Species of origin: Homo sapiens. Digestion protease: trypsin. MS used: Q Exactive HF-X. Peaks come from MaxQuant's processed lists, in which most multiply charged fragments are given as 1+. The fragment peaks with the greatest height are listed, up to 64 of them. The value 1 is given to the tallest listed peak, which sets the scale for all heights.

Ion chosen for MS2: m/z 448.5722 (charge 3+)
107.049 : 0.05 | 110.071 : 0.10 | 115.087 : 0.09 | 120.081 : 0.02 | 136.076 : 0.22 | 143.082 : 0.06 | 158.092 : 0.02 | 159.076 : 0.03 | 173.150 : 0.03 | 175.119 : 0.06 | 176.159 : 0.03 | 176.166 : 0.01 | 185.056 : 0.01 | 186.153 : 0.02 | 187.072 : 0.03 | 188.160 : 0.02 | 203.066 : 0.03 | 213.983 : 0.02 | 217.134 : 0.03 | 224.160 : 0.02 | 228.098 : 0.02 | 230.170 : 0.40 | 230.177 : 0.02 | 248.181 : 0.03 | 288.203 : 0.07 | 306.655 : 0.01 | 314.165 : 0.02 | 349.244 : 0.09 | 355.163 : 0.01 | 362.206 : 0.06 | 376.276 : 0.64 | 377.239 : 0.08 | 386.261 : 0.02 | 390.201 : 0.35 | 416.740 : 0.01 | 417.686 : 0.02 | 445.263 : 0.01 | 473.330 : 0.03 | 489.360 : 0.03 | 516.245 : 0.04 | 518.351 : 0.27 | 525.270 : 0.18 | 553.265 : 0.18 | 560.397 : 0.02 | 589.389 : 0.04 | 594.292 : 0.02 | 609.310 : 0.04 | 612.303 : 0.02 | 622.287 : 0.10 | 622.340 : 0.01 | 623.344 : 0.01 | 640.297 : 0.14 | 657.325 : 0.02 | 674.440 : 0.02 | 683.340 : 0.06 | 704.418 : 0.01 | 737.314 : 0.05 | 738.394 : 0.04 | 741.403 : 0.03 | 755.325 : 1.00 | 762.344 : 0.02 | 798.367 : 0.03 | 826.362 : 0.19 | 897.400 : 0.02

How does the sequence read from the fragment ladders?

Precursor (3+) at m/z 448.5722: neutral mass 1342.695 Da.

Reading the y ions from the C-terminus, with water plus a proton (19.018) as the start:
y1 376.276: +357.258 = K(+229.16)
y3 518.351: +142.075 = possibly A + A
y4 589.389: +71.038 = A
y5 704.418: +115.029 = D
Gap from the last y ion to MH+: 639.28 = residues left unassigned

Here is the b series, read from the N-terminus and starting from a proton (1.007):
b1 390.201: +389.194 = C(+57.02) with the terminal +229.16
b2 553.265: +163.064 = Y
b3 640.297: +87.032 = S
b4 755.325: +115.028 = D
b5 826.362: +71.037 = A
b6 897.400: +71.038 = A
How far from the last b ion to MH+ minus water? 428.29 = possibly A + K(+229.16) (order not shown)

Joining the ladders at b 897.400 and y 376.276: 71.03 = A

The peptide (tmt)-C(cam)YSDAAAK(tmt) is the match, with a theoretical mass of 1342.696 Da.

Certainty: very strong, 99%
Ions assigned: 376.276 [y1]; 224.160 [y2^2]; 518.351 [y3]; 589.389 [y4]; 704.418 [y5]; 390.201 [b1]; 553.265 [b2]; 640.297 [b3]; 755.325 [b4]; 826.362 [b5]; 897.400 [b6]; 622.287 [b3-18]; 737.314 [b4-18]; 362.206 [a1]; 525.270 [a2]; 612.303 [a3]; 798.367 [a5]; 115.087 [internal AA-28]; 143.082 [internal AA]; 159.076 [internal DA-28]; 185.056 [internal SD-18]; 187.072 [internal DA]; 203.066 [internal SD]; 136.076 [immonium Y]; 230.170 [cleaved tag]